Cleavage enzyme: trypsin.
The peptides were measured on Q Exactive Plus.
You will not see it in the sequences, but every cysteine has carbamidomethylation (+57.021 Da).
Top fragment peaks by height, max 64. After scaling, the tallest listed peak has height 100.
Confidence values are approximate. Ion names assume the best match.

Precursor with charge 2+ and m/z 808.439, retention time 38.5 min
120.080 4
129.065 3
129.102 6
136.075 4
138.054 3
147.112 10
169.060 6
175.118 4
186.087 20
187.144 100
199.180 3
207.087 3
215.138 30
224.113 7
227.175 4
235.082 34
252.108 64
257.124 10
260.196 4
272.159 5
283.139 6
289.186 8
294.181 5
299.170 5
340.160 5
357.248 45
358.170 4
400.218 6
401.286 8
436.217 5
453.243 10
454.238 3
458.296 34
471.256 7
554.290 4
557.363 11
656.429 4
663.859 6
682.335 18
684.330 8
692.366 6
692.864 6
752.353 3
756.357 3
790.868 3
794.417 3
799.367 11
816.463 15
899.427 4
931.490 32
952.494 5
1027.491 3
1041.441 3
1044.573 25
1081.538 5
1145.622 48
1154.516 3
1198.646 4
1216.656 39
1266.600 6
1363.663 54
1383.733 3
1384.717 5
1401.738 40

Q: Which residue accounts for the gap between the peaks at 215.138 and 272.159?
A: The difference is 57.021, which corresponds to glycine (G), residue mass 57.021.

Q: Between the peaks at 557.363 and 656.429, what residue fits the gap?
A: A residue mass of 99.068, that of valine (V), matches the observed gap of 99.066.

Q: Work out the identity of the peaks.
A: 147.112 = y1, 260.196 = y2, 357.248 = y3, 458.296 = y4, 557.363 = y5, 656.429 = y6, 816.463 = y7, 931.490 = y8, 1044.573 = y9, 1145.622 = y10, 1216.656 = y11, 1401.738 = y13, 215.138 = b2, 272.159 = b3, 400.218 = b4, 471.256 = b5, 129.102 = y1-H2O, 1198.646 = y11-H2O, 663.859 = y12-H2O²⁺, 1383.733 = y13-H2O, 1384.717 = y13-NH3, 692.366 = y13-H2O²⁺, 692.864 = y13-NH3²⁺, 453.243 = b5-H2O, 554.290 = b6-H2O, 187.144 = a2, 186.087 = int. GQ, 257.124 = int. GQA, 299.170 = int. IGQ, 358.170 = int. GQAT

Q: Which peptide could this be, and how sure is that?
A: TIGQATLDCVVTPLK - very high

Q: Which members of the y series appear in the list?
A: y1, y2, y3, y4, y5, y6, y7, y8, y9, y10, y11 and y13.

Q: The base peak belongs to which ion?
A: The peak at m/z 187.144 belongs to a2, i.e. the first 2 residues (TI), charge 1+, minus CO.

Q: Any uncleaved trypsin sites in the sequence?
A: None were missed.

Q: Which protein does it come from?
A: alanine transaminase (NEZAVI_LOCUS8323, A0A9P0HAM7), residues 267 to 281.